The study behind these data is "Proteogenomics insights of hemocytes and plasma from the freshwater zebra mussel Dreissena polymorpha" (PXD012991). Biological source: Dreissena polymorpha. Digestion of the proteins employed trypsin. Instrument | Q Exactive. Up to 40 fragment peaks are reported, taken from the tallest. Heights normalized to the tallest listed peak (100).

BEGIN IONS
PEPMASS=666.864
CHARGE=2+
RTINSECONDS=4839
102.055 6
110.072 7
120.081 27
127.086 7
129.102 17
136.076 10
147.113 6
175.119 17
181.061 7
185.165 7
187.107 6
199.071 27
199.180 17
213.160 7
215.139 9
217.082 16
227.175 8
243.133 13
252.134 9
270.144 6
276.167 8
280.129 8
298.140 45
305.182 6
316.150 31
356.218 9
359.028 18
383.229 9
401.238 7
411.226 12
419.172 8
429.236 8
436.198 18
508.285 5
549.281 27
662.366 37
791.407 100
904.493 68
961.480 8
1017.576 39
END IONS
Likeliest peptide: ESVLIEILC(+57.02)TR, 0.99
Backbone bonds with an ion: 9 of 10
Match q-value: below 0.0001
Protein match: Annexin (DPMN_036687, A0A9D4RP24)
Protein positions: 106-116
Protein's organism: Dreissena polymorpha
Neutral mass: 1331.713 Da
Assigned peaks:
- a1+, 102.055
- y1+, 175.119
- VL-CO internal, 185.165
- SV internal, 187.107
- b2-H2O+, 199.071
- LI-CO internal, 199.180
- VL internal, 213.160
- IE-CO internal, 215.139
- b2+, 217.082
- LI internal, 227.175
- IE internal, 243.133
- y2+, 276.167
- b3-H2O+, 298.140
- b3+, 316.150
- LIE internal, 356.218
- a4+, 401.238
- b4-H2O+, 411.226
- y3-NH3+, 419.172
- b4+, 429.236
- y3+, 436.198
- y4+, 549.281
- y5+, 662.366
- y6+, 791.407
- y7+, 904.493
- y8+, 1017.576